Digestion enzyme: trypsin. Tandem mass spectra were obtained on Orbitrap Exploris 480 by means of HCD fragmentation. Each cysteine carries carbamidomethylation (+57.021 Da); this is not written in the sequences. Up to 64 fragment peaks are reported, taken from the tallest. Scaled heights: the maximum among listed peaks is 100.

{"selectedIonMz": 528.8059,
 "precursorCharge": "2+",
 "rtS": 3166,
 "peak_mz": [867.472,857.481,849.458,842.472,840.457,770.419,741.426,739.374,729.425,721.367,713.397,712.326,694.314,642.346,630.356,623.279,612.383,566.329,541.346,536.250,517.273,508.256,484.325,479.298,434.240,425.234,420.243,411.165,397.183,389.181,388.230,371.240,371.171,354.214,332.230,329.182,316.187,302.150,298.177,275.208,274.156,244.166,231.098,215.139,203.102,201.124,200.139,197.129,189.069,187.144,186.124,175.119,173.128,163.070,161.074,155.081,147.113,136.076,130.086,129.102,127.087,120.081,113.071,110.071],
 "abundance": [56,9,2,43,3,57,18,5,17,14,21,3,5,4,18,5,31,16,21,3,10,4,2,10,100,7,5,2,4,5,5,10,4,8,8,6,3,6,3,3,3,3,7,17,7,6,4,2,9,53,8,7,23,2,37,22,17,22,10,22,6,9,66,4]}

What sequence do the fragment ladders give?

Precursor m/z 528.8059 at 2+ works out to 1055.597 Da neutral mass.

The y ions, taken from the C-terminus, build up from water plus a proton (19.018):
y1 175.119: +156.101 = R
y3 371.240: +196.121 = possibly P + V (order not shown)
y4 484.325: +113.085 = L/I
y5 541.346: +57.021 = G
y6 612.383: +71.037 = A
y7 741.426: +129.043 = E
y8 842.472: +101.046 = T
From the final y ion to the full peptide (MH+): 214.13 = possibly L/I + T (order not shown)

For the b series, read from the N-terminus and start from a proton (1.007):
b2 215.139: +214.132 = possibly L/I + T (order not shown)
b3 316.187: +101.048 = T

Sequence with mass gaps: (214.132 Da)TEAGL(196.121 Da)R. Each L may be isoleucine.

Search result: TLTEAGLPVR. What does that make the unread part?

214.132 Da is TL, whose residues add up to 214.132.
196.121 Da is PV, whose residues add up to 196.121.
Calculated mass 1055.598 Da; observed 1055.597 Da.

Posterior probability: 0.99
Peaks accounted for: 175.119 [y1], 371.240 [y3], 484.325 [y4], 541.346 [y5], 612.383 [y6], 741.426 [y7], 842.472 [y8], 215.139 [b2], 316.187 [b3], 354.214 [y3-NH3], 197.129 [b2-H2O], 298.177 [b3-H2O], 187.144 [a2]